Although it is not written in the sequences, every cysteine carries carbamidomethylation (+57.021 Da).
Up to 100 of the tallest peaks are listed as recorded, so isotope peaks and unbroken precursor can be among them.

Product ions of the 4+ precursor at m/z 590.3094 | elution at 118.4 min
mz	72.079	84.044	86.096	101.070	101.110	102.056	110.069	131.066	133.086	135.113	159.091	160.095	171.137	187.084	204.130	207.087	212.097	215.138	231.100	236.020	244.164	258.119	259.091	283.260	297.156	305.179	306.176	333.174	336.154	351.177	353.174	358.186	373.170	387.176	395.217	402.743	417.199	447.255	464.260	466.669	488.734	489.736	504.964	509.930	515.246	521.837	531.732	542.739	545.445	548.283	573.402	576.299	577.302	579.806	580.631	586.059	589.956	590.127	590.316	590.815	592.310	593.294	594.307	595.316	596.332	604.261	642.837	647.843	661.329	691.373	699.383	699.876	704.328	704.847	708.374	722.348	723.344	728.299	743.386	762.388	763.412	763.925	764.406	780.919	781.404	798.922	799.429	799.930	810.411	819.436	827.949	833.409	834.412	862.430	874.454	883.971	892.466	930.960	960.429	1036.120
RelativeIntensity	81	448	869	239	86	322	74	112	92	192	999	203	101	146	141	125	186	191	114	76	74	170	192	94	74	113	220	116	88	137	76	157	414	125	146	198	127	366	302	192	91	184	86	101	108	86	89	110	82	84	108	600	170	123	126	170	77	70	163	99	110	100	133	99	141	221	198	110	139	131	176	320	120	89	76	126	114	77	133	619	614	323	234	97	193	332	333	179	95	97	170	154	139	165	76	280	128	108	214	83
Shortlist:
1. HGVGIEEIVNHVLQAWEAATGK [99%]
Formula: C105H164N30O32; Matched intensity: 50%; Bonds covered: 12 of 21; Precursor neutral mass: 2357.208 Da; Order taken from the database: H1-G4, I8-V12, G21-K22
Assigned peaks: 72.079 [Imm-V], 84.044 [Imm-E-H2O], 86.096 [Imm-L/I], 101.070 [Imm-Q], 102.056 [Imm-E], 110.069 [Imm-H], 159.091 [Imm-W], 160.095 [Imm-W isotope], 204.130 [y_2], 297.156 [b_6++], 305.179 [y_3], 333.174 [b_4-H2O], 351.177 [b_4], 373.170 [int(EAAT)], 447.255 [y_5], 464.260 [b_5], 576.299 [y_6], 577.302 [y_6 isotope], 586.059 [prec-NH3++++], 593.294 [b_6], 642.837 [b_12++], 699.383 [b_13++], 704.328 [b_7-H2O], 722.348 [b_7], 723.344 [b_7 isotope], 762.388 [y_7], 763.412 [b_14++], 798.922 [b_15++], 799.429 [b_15++ isotope], 799.930 [b_15++ 2nd isotope], 833.409 [y_8], 834.412 [y_8 isotope], 874.454 [y_16-H2O++]

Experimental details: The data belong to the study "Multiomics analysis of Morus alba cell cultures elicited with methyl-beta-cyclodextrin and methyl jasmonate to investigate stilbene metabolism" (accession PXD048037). The sample was prepared from Morus alba. Experimental condition: material: suspension culture cells; extract: total protein, phenol extraction, tryptic digest. Peptides were generated by digestion with trypsin. Measured on 6550 iFunnel Q-TOF LC/MS (CID).